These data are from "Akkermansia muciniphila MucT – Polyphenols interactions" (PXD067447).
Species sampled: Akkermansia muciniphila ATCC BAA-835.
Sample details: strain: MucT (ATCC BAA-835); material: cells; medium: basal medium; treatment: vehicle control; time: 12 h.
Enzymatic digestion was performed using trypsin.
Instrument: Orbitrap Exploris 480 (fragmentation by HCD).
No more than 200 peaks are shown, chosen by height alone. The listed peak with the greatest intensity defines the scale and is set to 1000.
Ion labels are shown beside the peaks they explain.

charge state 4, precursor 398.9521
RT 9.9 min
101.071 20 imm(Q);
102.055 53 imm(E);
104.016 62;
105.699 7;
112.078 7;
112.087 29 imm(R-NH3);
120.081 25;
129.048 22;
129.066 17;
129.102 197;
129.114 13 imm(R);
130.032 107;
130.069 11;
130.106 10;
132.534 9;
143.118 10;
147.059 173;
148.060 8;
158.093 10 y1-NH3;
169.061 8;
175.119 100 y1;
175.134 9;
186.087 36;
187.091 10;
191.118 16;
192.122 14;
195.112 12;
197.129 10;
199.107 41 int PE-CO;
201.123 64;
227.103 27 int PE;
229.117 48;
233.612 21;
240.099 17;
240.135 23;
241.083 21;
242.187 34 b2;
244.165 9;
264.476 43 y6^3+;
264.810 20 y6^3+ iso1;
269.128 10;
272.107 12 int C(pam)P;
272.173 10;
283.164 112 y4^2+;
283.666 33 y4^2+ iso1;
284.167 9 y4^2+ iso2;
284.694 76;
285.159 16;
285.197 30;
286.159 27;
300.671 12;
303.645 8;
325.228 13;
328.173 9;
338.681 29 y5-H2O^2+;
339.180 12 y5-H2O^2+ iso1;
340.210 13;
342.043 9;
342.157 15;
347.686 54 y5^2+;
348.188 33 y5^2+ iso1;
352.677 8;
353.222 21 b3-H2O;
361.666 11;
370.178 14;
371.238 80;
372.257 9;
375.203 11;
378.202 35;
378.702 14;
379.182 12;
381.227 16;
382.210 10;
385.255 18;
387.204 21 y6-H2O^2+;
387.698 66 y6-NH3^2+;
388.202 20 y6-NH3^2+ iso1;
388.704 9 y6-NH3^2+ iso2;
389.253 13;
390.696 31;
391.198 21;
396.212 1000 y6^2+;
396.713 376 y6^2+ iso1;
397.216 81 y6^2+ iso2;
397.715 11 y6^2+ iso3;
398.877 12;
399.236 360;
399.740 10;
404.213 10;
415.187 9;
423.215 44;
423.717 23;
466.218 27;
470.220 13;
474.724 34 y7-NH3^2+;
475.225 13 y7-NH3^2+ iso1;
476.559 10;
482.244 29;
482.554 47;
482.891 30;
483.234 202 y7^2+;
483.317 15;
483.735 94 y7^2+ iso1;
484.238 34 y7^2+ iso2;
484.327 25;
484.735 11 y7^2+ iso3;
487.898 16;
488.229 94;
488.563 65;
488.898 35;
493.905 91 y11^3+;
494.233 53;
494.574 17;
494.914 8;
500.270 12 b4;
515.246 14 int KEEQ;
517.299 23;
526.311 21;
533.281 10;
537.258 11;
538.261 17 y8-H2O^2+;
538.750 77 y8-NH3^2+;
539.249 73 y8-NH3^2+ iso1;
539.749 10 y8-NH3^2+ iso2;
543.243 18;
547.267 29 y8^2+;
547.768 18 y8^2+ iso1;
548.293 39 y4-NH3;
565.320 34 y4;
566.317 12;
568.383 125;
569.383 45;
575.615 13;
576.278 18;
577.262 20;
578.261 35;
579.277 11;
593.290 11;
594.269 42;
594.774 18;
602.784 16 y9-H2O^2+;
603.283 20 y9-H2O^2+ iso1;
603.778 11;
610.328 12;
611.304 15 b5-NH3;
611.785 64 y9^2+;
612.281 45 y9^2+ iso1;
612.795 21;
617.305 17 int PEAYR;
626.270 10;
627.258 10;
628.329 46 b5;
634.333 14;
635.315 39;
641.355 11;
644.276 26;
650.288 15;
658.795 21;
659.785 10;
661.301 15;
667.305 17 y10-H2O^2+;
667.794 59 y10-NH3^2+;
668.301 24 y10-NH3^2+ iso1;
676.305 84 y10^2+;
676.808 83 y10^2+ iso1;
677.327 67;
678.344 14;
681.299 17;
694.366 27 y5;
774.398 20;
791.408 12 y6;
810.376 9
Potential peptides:
#1 LKEEQC(pam)PEAYRR, 90%
Calculated mass: 1591.7777 Da | Error: +1.0 ppm | Matched intensity: 53% | Bonds covered: 9 of 11 | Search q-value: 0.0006 | Protein match: Aminoglycoside phosphotransferase domain-containing protein (Amuc_0030, B2UL88) | Position in protein: 76-87 | Protein's organism: Akkermansia muciniphila | Precursor neutral mass: 1591.779 Da | Residues the ladder does not order: A9-R11